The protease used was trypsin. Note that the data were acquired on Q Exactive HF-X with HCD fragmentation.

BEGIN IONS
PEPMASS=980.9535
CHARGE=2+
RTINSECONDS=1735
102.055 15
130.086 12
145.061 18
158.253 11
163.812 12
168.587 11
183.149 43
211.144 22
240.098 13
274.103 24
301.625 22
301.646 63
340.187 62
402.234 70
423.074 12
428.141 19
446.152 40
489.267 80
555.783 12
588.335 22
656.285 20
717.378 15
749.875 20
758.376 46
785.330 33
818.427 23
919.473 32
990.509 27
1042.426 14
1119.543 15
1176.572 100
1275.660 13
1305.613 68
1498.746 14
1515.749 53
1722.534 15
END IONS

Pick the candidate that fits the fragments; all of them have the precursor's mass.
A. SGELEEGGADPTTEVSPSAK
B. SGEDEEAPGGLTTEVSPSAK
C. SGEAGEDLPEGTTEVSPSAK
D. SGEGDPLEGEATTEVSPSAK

The answer is D, SGEGDPLEGEATTEVSPSAK. b and y ion matches: 9 for A, 9 for B, 9 for C and 18 for D.

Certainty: 99%
Assigned peaks: 402.234: y4, 489.267: y5, 588.335: y6, 717.378: y7, 818.427: y8, 919.473: y9, 990.509: y10, 1119.543: y11, 1176.572: y12, 1305.613: y13, 1515.749: y15, 758.376: y15++, 145.061: b2, 274.103: b3, 446.152: b5, 656.285: b7, 785.330: b8, 1042.426: b11, 130.086: y1-NH3, 428.141: b5-H2O, 183.149: int PL-CO, 211.144: int PL, 340.187: int PLE, 102.055: immonium E